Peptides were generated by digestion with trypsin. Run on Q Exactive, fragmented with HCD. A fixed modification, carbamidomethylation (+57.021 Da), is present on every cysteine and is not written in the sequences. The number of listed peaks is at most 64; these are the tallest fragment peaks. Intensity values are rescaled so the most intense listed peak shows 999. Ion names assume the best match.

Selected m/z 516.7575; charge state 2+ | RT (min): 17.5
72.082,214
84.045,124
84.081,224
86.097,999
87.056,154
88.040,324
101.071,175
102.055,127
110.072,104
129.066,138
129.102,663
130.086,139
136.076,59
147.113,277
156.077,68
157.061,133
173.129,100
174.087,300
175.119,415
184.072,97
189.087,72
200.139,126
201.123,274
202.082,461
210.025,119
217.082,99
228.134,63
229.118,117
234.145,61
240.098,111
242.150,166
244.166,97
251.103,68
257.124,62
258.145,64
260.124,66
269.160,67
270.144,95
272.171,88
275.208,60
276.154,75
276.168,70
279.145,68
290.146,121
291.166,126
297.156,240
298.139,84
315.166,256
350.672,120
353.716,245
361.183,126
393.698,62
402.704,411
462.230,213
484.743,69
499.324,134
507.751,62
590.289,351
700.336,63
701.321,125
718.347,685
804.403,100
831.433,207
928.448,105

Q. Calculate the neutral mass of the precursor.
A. M = (m/z − 1.00728) × 2 = 1031.500 Da.

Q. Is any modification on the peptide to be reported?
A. Nope.

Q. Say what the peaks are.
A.
  175.119 y1 +R
  361.183 y3 +GE
  462.230 y4 +T
  590.289 y5 +Q
  718.347 y6 +Q
  831.433 y7 +I
  202.082 b2 +NS
  315.166 b3 +I
  700.336 y6-18
  701.321 y6-17
  350.672 y6-18^2+
  184.072 b2-18
  297.156 b3-18
  298.139 b3-17
  87.056 a1
  174.087 a2
  507.751 prec-18^2+
  173.129 internal-SI-28
  201.123 internal-SI
  242.150 internal-IQ
  257.124 internal-QQ
  84.045 E-18 immonium
  86.097 L/I immonium
  101.071 Q immonium
  102.055 E immonium

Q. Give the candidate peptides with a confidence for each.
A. NSIQQTGER
P(correct): 0.99

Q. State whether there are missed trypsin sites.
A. None.

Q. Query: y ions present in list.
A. y1, y3, y4, y5, y6 and y7.